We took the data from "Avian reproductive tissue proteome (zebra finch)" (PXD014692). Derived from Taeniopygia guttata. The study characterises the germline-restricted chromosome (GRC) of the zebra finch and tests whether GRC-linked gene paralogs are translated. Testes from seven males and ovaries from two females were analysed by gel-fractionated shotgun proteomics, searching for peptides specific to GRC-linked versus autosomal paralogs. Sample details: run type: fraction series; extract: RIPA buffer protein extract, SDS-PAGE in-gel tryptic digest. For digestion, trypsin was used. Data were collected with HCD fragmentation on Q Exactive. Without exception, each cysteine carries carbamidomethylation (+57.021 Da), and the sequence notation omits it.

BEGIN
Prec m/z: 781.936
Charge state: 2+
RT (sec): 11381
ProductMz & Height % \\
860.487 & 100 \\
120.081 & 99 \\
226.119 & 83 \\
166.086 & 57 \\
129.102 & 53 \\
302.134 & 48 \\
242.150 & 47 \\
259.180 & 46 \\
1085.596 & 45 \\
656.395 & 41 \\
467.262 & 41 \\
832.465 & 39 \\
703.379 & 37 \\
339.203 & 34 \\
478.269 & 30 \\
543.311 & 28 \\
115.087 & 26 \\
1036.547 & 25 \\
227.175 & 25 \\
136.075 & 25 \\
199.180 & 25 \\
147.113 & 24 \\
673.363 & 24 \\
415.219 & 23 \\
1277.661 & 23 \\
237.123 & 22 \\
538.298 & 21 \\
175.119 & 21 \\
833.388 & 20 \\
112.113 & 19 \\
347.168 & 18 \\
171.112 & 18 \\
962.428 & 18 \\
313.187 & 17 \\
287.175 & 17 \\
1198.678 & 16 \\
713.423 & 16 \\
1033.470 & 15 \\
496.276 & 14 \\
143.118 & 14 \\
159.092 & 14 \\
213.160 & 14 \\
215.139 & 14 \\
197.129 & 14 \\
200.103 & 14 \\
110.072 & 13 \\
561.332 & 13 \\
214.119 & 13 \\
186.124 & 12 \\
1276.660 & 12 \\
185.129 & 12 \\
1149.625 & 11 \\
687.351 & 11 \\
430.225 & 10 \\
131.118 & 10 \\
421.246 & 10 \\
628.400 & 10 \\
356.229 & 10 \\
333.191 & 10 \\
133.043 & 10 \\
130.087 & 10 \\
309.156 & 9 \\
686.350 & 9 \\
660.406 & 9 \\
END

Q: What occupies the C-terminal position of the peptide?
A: Phenylalanine, i.e. F.

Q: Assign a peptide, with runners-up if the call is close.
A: KSDVLLGFPQLQAF (prob. 99%)

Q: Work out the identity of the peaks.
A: 166.086 -> y1, 237.123 -> y2, 478.269 -> y4, 703.379 -> y6, 430.225 -> b4, 543.311 -> b5, 656.395 -> b6, 713.423 -> b7, 860.487 -> b8, 1085.596 -> b10, 1198.678 -> b11, 347.168 -> y3-H2O, 686.350 -> y6-NH3, 628.400 -> a6, 302.134 -> internal-SDV, 313.187 -> internal-LQA, 339.203 -> internal-PQL, 415.219 -> internal-SDVL, 467.262 -> internal-PQLQ, 538.298 -> internal-PQLQA, 120.081 -> imm F

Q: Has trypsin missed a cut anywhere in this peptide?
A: 1, namely after K1.

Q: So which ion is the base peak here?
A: m/z 860.487 is b8: the first 8 residues (KSDVLLGF), charge 1+.